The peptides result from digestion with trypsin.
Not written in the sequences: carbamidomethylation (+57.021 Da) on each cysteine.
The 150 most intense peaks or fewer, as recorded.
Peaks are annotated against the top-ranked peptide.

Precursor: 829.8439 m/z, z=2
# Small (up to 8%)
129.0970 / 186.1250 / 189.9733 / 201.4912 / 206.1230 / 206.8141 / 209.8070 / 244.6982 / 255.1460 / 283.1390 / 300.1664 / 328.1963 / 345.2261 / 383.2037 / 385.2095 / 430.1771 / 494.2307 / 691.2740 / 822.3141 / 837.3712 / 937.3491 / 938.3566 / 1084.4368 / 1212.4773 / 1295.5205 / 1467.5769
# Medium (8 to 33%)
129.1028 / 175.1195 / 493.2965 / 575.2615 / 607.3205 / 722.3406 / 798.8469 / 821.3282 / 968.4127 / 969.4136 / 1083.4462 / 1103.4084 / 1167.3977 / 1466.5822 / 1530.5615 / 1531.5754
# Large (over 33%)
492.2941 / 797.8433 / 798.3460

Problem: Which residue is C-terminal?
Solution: Arginine [R].

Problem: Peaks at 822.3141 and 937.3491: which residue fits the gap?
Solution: With a residue mass of 115.0269, aspartate (D) matches the gap of 115.0350.

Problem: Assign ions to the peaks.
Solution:
175.1195,y1
345.2261,y3
492.2941,y4
607.3205,y5
722.3406,y6
837.3712,y7
968.4127,y8
1083.4462,y9
1212.4773,y10
186.1250,b2
300.1664,b3
691.2740,b6
822.3141,b7
937.3491,b8
1167.3977,b10
328.1963,y3-NH3
1295.5205,y11-CH4SO
283.1390,b3-NH3
383.2037,b4-CH4SO
430.1771,b4-NH3
1466.5822,b13-H2O
797.8433,parent-CH4SO++
821.3282,parent-NH3++
493.2965,y4 13C
798.3460,parent-CH4SO++ 13C
798.8469,parent-CH4SO++ 13C2
938.3566,b8 13C
969.4136,y8 13C
1467.5769,b13-H2O 13C

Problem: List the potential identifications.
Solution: KGNM(ox)EDMDDDFGLR
Match confidence: 0.99